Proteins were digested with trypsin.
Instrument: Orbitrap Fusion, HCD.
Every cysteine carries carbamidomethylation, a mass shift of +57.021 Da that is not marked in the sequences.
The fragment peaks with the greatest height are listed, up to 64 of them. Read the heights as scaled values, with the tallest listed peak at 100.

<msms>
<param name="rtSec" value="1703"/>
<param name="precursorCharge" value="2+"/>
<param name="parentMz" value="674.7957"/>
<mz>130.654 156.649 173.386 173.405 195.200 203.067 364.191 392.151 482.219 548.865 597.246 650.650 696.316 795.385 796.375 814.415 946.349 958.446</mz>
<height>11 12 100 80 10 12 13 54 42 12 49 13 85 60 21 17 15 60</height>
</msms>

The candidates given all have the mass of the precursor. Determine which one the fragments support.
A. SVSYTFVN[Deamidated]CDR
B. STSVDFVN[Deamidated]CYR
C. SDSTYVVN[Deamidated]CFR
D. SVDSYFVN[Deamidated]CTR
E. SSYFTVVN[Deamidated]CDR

SDSTYVVN[Deamidated]CFR, option C.

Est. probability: 99%
Explained peaks: 482.219 (y3+), 597.246 (y4+), 696.316 (y5+), 795.385 (y6+), 958.446 (y7+), 203.067 (b2+)